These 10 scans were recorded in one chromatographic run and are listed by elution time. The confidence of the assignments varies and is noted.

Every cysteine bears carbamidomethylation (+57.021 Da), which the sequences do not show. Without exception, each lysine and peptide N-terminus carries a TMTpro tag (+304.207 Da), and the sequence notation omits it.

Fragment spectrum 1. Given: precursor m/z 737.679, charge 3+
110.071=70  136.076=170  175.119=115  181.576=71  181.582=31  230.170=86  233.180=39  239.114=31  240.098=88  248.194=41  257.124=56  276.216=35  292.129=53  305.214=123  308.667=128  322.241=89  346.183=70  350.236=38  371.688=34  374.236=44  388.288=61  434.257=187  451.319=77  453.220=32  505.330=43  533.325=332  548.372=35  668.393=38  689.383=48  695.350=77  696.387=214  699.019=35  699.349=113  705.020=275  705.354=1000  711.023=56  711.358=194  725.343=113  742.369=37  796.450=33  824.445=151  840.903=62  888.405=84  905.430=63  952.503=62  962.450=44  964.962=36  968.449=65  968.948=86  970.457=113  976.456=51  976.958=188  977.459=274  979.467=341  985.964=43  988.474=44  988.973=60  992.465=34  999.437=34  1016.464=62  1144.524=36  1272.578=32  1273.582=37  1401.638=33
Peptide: EVYQQQQYGS(ph)GGRGNR
Certainty: very high
Alternative assignments: none
Mods: phosphorylation on S10
Protein's organism: Mus musculus
Peak identities: 136.076: imm(Y), 175.119: y1, 305.214: cleaved tag, 308.667: y6^2, 346.183: y3, 371.688: y8-H3PO4^2, 434.257: b1, 453.220: y9-H3PO4^2, 505.330: a2, 533.325: b2, 668.393: a3, 696.387: b3, 705.020: prec-H3PO4^3, 742.369: y8-H3PO4, 796.450: a4, 824.445: b4, 905.430: y9-H3PO4, 952.503: b5

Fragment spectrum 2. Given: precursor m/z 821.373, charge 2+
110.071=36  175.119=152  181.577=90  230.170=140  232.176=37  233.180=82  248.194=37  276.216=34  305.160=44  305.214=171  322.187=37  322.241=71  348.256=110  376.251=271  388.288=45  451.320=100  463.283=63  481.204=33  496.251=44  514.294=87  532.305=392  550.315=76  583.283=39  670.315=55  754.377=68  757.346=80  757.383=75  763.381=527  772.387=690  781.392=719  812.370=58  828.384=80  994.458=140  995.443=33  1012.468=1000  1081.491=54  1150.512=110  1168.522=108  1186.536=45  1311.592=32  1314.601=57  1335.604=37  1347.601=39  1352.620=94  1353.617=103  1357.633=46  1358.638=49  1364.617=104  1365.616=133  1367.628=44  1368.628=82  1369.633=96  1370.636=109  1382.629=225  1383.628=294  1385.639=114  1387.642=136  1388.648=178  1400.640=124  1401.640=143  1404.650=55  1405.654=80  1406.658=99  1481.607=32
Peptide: ASS(ph)PSASSSSSFR
Certainty: very high
Alternative assignments: none
Mods: phosphorylation on S3
Protein's organism: Mus musculus
Peak identities: 175.119: y1, 305.160: y2-NH3, 305.214: cleaved tag, 322.187: y2, 348.256: a1, 376.251: b1, 463.283: b2, 496.251: y4, 532.305: b3-H3PO4, 583.283: y5, 670.315: y6, 757.346: y7, 772.387: prec-H3PO4^2, 812.370: prec-H2O^2, 828.384: y8, 994.458: y10-H2O, 995.443: y10-NH3, 1012.468: y10, 1081.491: y11-H3PO4, 1168.522: y12-H3PO4

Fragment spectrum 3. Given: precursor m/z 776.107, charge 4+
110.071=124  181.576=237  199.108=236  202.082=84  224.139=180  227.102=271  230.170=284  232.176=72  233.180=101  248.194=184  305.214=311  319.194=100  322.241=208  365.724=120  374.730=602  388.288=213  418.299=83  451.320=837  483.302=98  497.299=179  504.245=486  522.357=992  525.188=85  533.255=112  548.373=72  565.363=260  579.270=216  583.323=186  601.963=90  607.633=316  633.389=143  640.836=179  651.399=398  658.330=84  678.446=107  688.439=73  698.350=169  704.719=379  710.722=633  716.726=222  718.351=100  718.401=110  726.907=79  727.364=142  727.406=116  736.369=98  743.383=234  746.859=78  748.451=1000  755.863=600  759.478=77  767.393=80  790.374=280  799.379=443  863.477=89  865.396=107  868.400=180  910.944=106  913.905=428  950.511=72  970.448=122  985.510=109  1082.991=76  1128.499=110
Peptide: LRNAPHGDDDDSCS(ph)INSDPEAK
Certainty: moderate
Alternative assignments: LRNAPHGDDDDS(ph)CSINSDPEAK - very low
Protein's organism: Mus musculus
Peak identities (best match): 110.071: imm(H), 199.108: internal PE-CO, 202.082: internal NS, 227.102: internal PE, 305.214: cleaved tag, 365.724: y4-H2O^2, 374.730: y4^2, 418.299: b1, 451.320: y1, 497.299: b6^2, 504.245: b11^3, 522.357: y2, 533.255: b12^3, 583.323: b8^2, 633.389: y3-H2O, 640.836: b9^2, 651.399: y3, 688.439: b3, 698.350: b10^2, 746.859: b11-H2O^2, 748.451: y4, 755.863: b11^2, 759.478: b4, 790.374: b12-H2O^2, 799.379: b12^2, 863.477: y5, 913.905: b14-H3PO4^2, 950.511: y6, 970.448: b15-H3PO4^2, 1128.499: b18-H3PO4^2

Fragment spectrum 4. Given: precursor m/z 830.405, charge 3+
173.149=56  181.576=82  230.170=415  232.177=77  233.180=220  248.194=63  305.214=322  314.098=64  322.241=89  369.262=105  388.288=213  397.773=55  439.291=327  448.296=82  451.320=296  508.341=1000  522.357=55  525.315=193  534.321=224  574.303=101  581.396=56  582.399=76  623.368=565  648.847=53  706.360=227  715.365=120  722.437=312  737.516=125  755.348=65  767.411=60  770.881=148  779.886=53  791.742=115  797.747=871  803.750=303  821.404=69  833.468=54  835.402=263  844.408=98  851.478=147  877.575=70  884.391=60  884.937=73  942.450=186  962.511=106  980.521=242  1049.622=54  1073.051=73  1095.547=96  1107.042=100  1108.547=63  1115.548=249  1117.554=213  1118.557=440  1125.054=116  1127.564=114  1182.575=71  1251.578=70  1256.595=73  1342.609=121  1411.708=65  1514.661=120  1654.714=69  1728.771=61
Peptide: KGT(ph)GDCSDEEVDGK
Certainty: very high
Alternative assignments: none
Mods: phosphorylation on T3
Protein's organism: Mus musculus
Peak identities: 305.214: cleaved tag, 369.262: b1^2, 397.773: b2^2, 439.291: b3-H3PO4^2, 451.320: y1, 508.341: y2, 525.315: b5-H3PO4^2, 574.303: b5^2, 623.368: y3, 648.847: b7-H3PO4^2, 706.360: b8-H3PO4^2, 722.437: y4, 737.516: b1, 755.348: b8^2, 770.881: b9-H3PO4^2, 797.747: prec-H3PO4^3, 833.468: y5-H2O, 835.402: b10-H3PO4^2, 851.478: y5, 877.575: b3-H3PO4, 884.391: b10^2, 884.937: b11-H3PO4^2, 942.450: b12-H3PO4^2, 962.511: y6-H2O, 980.521: y6, 1049.622: b5-H3PO4, 1095.547: y7, 1182.575: y8, 1342.609: y9, 1411.708: b8-H3PO4, 1514.661: y11, 1654.714: y13-H3PO4

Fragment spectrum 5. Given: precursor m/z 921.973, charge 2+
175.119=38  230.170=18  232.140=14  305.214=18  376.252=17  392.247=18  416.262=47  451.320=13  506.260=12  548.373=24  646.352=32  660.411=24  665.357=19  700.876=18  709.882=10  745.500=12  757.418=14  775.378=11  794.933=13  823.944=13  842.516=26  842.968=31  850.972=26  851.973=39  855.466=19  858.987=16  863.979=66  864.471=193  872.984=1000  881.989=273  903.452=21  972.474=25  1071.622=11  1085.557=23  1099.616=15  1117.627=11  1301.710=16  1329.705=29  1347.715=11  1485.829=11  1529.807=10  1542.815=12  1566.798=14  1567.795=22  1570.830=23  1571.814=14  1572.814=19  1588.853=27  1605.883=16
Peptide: AQRLS(ph)QETEALGR
Certainty: very high
Alternative assignments: none
Mods: phosphorylation on S5
Protein's organism: Mus musculus
Peak identities: 175.119: y1, 232.140: y2, 305.214: cleaved tag, 376.252: b1, 416.262: y4, 646.352: y6, 660.411: b3, 665.357: b9-H3PO4^2, 700.876: b10-H3PO4^2, 757.418: b11-H3PO4^2, 842.516: b5-H3PO4, 872.984: prec-H3PO4^2, 903.452: y8, 972.474: y9-H3PO4, 1085.557: y10-H3PO4, 1099.616: b7-H3PO4, 1329.705: b9-H3PO4

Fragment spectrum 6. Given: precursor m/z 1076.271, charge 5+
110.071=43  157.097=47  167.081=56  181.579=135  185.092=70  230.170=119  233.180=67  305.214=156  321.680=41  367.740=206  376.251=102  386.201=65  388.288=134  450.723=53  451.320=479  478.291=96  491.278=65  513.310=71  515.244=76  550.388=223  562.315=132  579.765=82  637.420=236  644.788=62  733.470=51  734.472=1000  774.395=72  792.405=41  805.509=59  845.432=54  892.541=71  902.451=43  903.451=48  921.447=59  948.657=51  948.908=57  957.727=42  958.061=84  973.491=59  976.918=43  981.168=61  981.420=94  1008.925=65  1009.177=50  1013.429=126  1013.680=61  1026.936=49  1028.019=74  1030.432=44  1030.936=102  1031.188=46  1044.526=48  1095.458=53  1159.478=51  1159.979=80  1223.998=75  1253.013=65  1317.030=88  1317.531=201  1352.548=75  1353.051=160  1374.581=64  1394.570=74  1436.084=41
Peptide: AHEEEEEEEEENRDEEEGEAT(ph)T(ph)EEDDKEEAVASAPSVK
Certainty: moderate
Alternative assignments: AHEEEEEEEEENRDEEEGEATT(ph)EEDDKEEAVAS(ph)APSVK - very low; AHEEEEEEEEENRDEEEGEAT(ph)TEEDDKEEAVAS(ph)APSVK - very low
Protein's organism: Mus musculus
Peak identities (best match): 110.071: imm(H), 157.097: internal PS-CO, 167.081: internal PS-H2O, 185.092: internal PS, 305.214: cleaved tag, 321.680: b3^2, 367.740: y4^2, 376.251: b1, 386.201: b4^2, 450.723: b5^2, 451.320: y1, 513.310: b2, 515.244: b6^2, 550.388: y2, 579.765: b7^2, 637.420: y3, 734.472: y4, 792.405: internal EDDK, 805.509: y5, 892.541: y6, 1030.432: b14^2, 1030.936: b14^2 M+1, 1159.478: b16^2, 1159.979: b16^2 M+1, 1223.998: b17^2, 1317.030: b19^2, 1317.531: b19^2 M+1, 1352.548: b20^2, 1353.051: b20^2 M+1

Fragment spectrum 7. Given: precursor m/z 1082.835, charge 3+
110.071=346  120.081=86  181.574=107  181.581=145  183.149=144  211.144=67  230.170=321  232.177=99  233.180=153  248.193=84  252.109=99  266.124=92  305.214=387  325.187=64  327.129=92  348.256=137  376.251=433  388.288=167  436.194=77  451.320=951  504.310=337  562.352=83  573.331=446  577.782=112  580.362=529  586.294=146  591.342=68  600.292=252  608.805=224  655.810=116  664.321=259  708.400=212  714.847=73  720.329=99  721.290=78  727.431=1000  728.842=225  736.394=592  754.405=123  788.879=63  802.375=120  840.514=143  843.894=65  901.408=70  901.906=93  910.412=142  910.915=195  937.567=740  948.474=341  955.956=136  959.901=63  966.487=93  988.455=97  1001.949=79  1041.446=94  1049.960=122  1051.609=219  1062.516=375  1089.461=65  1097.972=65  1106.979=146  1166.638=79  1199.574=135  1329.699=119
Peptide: AQS(ph)YPDNHQEFTDYDNPIFEK
Certainty: very high
Alternative assignments: none
Mods: phosphorylation on S3
Protein's organism: Mus musculus
Peak identities: 110.071: imm(H), 120.081: imm(F), 183.149: internal PI-CO, 211.144: internal PI, 252.109: internal NH, 266.124: internal HQ, 305.214: cleaved tag, 325.187: internal NPI, 327.129: internal PDN, 348.256: a1, 376.251: b1, 451.320: y1, 504.310: b2, 562.352: y2-H2O, 573.331: b3-H3PO4, 580.362: y2, 600.292: b8-H3PO4^2, 664.321: b9-H3PO4^2, 721.290: internal PDNHQE, 727.431: y3, 728.842: b10-H3PO4^2, 736.394: b4-H3PO4, 802.375: b11-H3PO4^2, 840.514: y4, 910.412: b13-H3PO4^2, 910.915: b13-H3PO4^2 M+1, 937.567: y5, 948.474: b6-H3PO4, 1051.609: y6, 1062.516: b7-H3PO4, 1166.638: y7, 1199.574: b8-H3PO4, 1329.699: y8

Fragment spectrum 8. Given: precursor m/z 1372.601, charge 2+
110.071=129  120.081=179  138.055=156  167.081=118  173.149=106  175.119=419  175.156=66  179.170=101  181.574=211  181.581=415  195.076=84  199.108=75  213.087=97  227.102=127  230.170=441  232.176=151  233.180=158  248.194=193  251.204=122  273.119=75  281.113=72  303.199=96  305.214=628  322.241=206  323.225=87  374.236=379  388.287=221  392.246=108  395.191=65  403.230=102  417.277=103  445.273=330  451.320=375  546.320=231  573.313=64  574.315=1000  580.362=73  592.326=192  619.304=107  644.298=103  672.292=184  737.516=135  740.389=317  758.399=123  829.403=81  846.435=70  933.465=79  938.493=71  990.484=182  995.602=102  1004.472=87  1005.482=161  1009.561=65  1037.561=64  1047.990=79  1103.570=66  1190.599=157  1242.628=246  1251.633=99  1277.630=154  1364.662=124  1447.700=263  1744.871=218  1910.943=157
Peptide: S(ph)AEPSPT(ph)VM(ox)SSSLGSNLSELDR
Certainty: moderate
Alternative assignments: S(ph)AEPSPTVM(ox)S(ph)SSLGSNLSELDR - very low; S(ph)AEPS(ph)PTVM(ox)SSSLGSNLSELDR - very low
Protein's organism: Mus musculus
Peak identities (best match): 175.119: y1, 273.119: y2-NH3, 305.214: cleaved tag, 403.230: y3, 445.273: b2-H3PO4, 574.315: b3-H3PO4, 619.304: y5, 644.298: a3, 672.292: b3, 758.399: b5-H3PO4, 829.403: y7-NH3, 846.435: y7, 933.465: y8, 990.484: y9, 1103.570: y10, 1190.599: y11, 1277.630: y12, 1364.662: y13, 1447.700: y14-CH4SO

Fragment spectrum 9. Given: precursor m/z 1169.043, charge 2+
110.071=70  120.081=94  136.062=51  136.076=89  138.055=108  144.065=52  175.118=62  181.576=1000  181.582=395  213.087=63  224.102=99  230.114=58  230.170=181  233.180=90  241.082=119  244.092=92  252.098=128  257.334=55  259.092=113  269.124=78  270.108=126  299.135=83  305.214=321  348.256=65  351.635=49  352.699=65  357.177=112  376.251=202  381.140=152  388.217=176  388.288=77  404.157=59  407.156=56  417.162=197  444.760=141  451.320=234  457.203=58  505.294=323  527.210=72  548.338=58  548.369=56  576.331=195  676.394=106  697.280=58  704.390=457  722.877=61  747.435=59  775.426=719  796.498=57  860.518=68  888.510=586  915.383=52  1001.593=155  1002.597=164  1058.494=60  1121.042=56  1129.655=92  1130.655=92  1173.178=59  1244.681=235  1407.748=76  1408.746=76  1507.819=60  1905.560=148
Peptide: AEAQALLQDYVSTQS(ph)AEE
Certainty: low
Alternative assignments: AEAQALLQDYVS(ph)TQSAEE - very low; AEAQALLQDYVST(ph)QSAEE - very low
Peak identities (best match): 136.076: imm(Y), 259.092: y2-H2O, 305.214: cleaved tag, 348.256: a1, 357.177: internal LQD, 376.251: b1, 407.156: internal QDY, 417.162: y4-H3PO4, 505.294: b2, 548.338: a3, 576.331: b3, 676.394: a4, 704.390: b4, 747.435: a5, 775.426: b5, 860.518: a6, 888.510: b6, 1001.593: b7, 1002.597: b7 M+1, 1129.655: b8, 1130.655: b8 M+1, 1244.681: b9, 1407.748: b10, 1408.746: b10 M+1

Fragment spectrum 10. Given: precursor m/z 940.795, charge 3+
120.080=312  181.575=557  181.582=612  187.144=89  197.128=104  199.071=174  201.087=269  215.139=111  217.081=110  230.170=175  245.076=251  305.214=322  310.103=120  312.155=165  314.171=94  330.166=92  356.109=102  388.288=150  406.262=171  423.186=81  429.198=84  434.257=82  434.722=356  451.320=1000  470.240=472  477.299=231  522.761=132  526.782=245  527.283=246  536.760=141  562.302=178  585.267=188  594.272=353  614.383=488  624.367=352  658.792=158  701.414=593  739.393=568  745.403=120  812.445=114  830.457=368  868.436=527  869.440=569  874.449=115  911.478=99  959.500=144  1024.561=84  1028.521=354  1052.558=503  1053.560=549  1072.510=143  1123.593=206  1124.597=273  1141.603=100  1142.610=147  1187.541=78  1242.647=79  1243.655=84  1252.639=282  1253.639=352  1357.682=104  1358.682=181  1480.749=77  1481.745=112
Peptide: TAFDEAIAELDTLS(ph)EESYK
Certainty: very high
Alternative assignments: none
Mods: phosphorylation on S14
Protein's organism: Mus musculus
Peak identities: 120.080: imm(F), 187.144: internal TL-CO, 197.128: internal TL-H2O, 199.071: internal DT-H2O, 201.087: internal EA, 215.139: internal TL, 217.081: internal DT, 245.076: internal DE, 305.214: cleaved tag, 312.155: internal LDT-H2O, 314.171: internal EAI, 330.166: internal LDT, 406.262: b1, 429.198: internal DEAI, 451.320: y1, 477.299: b2, 614.383: y2, 624.367: b3, 701.414: y3, 739.393: b4, 812.445: y4-H2O, 830.457: y4, 868.436: b5, 869.440: b5 M+1, 959.500: y5, 1024.561: a7, 1028.521: y6-H3PO4, 1052.558: b7, 1053.560: b7 M+1, 1123.593: b8, 1124.597: b8 M+1, 1141.603: y7-H3PO4, 1242.647: y8-H3PO4, 1243.655: y8-H3PO4 M+1, 1252.639: b9, 1253.639: b9 M+1, 1357.682: y9-H3PO4, 1480.749: b11, 1481.745: b11 M+1

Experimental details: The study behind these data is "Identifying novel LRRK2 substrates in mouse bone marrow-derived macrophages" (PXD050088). Organism: Mus musculus. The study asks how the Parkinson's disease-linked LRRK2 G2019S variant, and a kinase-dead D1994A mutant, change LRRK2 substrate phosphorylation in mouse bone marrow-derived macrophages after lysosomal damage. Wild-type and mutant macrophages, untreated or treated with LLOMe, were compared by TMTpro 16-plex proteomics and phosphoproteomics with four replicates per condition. Conditions of this sample: material: bone marrow-derived macrophages. Digestion of the proteins employed trypsin. The instrument in this experiment was Orbitrap Eclipse; ions were fragmented by HCD.